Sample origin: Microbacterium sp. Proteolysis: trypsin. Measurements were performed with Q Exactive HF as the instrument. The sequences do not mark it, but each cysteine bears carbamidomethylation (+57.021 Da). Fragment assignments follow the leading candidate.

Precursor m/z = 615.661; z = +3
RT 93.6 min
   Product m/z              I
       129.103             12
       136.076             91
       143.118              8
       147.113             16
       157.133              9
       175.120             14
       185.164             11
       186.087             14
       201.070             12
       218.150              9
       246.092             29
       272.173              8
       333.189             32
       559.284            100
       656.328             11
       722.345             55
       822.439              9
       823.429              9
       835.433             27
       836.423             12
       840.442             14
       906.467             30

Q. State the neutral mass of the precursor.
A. By the relation M = (m/z − 1.00728) × 3, M is 1843.961 Da.

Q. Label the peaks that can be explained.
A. 175.120 = y(1) +R | 333.189 = y(3) +GT | 559.284 = y(5) +PE | 722.345 = y(6) +Y | 835.433 = y(7) +L | 906.467 = y(8) +A | 656.328 = b(6) | 840.442 = b(8) +LA | 822.439 = b(8)-H2O | 823.429 = b(8)-NH3 | 136.076 = immonium Y

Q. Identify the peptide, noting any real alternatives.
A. QLLDEGLAVALYPEGTR - firm

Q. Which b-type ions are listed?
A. b6 and b8.

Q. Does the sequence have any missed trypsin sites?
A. No.

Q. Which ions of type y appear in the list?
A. y1, y3, y5, y6, y7 and y8.